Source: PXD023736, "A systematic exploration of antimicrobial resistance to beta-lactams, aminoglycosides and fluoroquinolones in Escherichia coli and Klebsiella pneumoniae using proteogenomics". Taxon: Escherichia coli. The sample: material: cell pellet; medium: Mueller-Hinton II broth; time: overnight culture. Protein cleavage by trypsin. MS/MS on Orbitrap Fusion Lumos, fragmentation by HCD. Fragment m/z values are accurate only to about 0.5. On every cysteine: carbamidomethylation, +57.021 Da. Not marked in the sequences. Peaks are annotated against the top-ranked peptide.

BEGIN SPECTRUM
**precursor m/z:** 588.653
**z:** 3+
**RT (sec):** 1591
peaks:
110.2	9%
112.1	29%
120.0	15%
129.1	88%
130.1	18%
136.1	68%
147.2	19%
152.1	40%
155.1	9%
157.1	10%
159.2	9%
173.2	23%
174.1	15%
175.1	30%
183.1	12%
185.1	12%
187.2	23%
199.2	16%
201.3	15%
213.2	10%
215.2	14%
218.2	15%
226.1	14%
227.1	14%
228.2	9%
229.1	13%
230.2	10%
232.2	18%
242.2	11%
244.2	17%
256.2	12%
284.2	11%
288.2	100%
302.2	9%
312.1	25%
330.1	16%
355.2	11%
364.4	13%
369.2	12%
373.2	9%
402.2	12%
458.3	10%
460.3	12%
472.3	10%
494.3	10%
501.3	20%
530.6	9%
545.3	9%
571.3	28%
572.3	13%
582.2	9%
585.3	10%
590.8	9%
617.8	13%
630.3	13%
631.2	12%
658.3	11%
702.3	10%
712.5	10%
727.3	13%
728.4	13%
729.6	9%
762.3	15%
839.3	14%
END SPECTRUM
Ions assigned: 147.2 -> y1 +K, 218.2 -> y2 +A, 494.3 -> y4 +FE, 702.3 -> y6 +AH, 839.3 -> y7 +H, 712.5 -> y12^2, 242.2 -> b2 +IK, 585.3 -> b5 +VED, 129.1 -> y1-H2O, 110.2 -> immonium H, 120.0 -> immonium F
Best candidate: IKVEDQLVHAHFEAK
Reliability: confident
Modifications: none | Formula: C80H126N22O23 | Theoretical neutral mass: 1762.9366 Da | Share of listed intensity explained: 19% | Cleavages seen: 8 of 14 | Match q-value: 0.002 | Source protein: Cytochrome c-552 (nrfA, P0ABL0) | Position in protein: 341-355 | Observed mass: 1762.937 Da